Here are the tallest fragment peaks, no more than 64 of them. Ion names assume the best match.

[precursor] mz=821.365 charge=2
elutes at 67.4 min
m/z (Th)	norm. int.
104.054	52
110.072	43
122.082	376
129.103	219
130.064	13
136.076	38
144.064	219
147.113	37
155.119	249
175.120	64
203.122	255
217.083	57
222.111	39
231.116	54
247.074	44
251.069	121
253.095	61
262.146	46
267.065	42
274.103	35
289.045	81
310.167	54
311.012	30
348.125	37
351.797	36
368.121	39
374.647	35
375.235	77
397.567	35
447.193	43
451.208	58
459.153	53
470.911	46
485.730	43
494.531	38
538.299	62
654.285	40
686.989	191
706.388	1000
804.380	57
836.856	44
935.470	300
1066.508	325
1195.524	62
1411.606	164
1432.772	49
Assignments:
ion	m/z
y1 +R	175.120
y2 +S	262.146
y3 +L	375.235
y4 +Y	538.299
y6 +PA	706.388
y8 +ND	935.470
y9 +M	1066.508
y10 +E	1195.524
y12 +DT	1411.606
b2 +VM	231.116
b4 +DT	447.193
y7-17	804.380
a2	203.122
int. DT	217.083
int. MD	247.074
int. MDT	348.125
imm M	104.054
imm Y	136.076
Ranking:
1) VMDTEMNDPAYLSR, probability 99%
Formula: C68H108N18O25S2
Bonds covered: 9 of 13
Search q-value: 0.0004
Order not shown by the fragments: V1-M2, D3-T4, N7-D8, P9-A10

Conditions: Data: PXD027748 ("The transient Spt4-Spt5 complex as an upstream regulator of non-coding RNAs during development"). Sample: Paramecium tetraurelia. Sample conditions: material: whole-cell extract; time: beginning of sexual cycle (meiosis); medium: WGP medium, then starved; extract: anti-FLAG immunoprecipitate. Protease for the digest: trypsin. MS/MS acquired on Q Exactive.